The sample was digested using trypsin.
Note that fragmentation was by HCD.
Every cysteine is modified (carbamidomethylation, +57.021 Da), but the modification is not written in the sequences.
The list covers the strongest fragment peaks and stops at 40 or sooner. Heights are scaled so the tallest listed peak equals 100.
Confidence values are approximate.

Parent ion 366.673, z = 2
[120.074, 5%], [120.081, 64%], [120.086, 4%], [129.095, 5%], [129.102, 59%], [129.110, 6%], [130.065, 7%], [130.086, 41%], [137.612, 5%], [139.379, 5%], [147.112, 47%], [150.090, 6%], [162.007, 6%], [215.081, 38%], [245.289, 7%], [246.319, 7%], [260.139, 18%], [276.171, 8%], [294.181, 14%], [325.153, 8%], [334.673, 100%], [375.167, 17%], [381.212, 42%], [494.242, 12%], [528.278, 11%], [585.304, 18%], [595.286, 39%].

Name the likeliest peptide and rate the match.
  M[Oxidation]GFSFK - 0.99

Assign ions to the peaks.
334.673 = prec-CH4SO++, 120.081 = Imm-F, 129.102 = y1-H2O, 147.112 = y1, 381.212 = y3, 130.086 = y1-NH3, 585.304 = y5, 375.167 = b4-CH4SO, 294.181 = y2, 528.278 = y4, 276.171 = y2-H2O